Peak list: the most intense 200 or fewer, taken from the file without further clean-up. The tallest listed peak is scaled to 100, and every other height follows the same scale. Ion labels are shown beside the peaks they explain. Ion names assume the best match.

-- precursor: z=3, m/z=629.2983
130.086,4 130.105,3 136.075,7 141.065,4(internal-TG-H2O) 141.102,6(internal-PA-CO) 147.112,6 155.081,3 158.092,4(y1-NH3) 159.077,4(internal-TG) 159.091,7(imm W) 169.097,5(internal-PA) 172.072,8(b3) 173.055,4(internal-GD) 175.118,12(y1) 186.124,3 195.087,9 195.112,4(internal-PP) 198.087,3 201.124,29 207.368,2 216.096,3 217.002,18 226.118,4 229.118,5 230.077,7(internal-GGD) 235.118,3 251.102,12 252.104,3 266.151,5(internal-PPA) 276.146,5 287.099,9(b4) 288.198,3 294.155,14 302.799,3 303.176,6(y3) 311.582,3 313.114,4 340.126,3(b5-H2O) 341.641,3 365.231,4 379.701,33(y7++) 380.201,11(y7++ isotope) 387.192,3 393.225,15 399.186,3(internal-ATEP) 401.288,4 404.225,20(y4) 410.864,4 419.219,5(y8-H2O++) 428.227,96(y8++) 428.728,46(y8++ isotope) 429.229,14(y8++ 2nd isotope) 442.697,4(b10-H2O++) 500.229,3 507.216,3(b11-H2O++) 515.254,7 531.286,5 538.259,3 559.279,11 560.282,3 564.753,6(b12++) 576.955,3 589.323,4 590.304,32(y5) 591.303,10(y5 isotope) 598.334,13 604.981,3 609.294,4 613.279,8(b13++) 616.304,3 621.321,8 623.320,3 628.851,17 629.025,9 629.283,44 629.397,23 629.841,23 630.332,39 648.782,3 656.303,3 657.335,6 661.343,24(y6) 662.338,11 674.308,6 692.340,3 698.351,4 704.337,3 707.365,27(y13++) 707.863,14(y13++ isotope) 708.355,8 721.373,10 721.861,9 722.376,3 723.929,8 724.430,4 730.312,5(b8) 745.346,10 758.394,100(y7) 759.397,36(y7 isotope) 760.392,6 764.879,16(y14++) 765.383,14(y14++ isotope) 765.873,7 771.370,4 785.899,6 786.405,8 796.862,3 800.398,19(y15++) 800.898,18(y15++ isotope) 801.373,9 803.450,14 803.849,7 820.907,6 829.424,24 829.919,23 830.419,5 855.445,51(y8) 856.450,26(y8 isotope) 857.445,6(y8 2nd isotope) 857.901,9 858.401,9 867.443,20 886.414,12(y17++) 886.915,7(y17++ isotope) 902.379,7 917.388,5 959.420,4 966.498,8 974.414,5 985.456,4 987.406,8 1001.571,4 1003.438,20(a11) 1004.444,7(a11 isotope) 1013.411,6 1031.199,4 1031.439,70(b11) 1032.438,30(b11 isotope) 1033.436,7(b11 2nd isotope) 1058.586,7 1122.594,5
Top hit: GGGDADTRATEPPAWTGAR
Reliability: 99%
Mods: none; Formula: C78H120N26O29; Monoisotopic mass: 1884.8715 Da; Matched intensity: 55%; Bonds covered: 13 of 18; Protein match: Serine/threonine-protein phosphatase PGAM5, mitochondrial (Pgam5, Q8BX10); Position in protein: 33-51; Organism: Mus musculus

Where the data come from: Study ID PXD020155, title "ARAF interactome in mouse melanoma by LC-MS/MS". The sample was prepared from Mus musculus. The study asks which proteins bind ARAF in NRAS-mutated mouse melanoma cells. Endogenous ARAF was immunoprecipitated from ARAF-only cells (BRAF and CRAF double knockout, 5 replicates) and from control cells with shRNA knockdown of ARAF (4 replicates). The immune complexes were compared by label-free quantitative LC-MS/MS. Experimental condition: strain: NRAS-mutated mouse melanoma cells; material: cultured melanoma cells; medium: HAM F-12 with 10% fetal bovine serum; extract: anti-ARAF immunoprecipitation, on-bead tryptic digest. The digesting enzyme was trypsin. Fragmentation was carried out by HCD, with Q Exactive HF-X as the instrument.